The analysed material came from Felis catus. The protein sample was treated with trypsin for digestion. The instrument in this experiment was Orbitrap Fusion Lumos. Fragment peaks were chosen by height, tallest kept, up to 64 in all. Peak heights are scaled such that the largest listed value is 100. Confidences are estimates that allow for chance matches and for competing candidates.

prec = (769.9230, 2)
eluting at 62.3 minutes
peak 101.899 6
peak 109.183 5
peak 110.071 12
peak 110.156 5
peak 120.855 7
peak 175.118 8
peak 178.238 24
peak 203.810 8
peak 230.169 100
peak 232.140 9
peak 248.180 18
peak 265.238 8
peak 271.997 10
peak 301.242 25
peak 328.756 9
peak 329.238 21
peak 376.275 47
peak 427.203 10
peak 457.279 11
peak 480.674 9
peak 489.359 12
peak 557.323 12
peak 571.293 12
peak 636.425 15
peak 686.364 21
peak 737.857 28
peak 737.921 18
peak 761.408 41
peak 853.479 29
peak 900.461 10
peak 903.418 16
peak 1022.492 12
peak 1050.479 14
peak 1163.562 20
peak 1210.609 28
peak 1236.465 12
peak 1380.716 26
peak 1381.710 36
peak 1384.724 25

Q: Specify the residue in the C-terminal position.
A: That is lysine (K).

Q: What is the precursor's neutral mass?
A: The value is 1537.831 Da, the product of (m/z − 1.00728) and 2.

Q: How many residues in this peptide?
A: Peptide length = 9 residues.

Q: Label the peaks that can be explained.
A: {"tag ion": 230.169, "y1": 376.275, "p-NH3 2+": 761.408, "y5": 853.479, "y8": 1210.609, "a1": 301.242, "b1": 329.238, "b4": 686.364, "b8": 1163.562, "b6": 903.418, "y3": 636.425, "b7": 1050.479, "b3": 557.323, "a7": 1022.492, "y2": 489.359}

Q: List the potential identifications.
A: (tmt)-VNNEGC(cam)FIK(tmt)
Conf.: confident

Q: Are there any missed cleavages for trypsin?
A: Count: 0.

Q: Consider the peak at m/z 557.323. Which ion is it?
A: At m/z 557.323 the ion is b3, which denotes the first 3 residues (VNN), charge 1+.

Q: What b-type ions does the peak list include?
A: b1, b3, b4, b6, b7 and b8.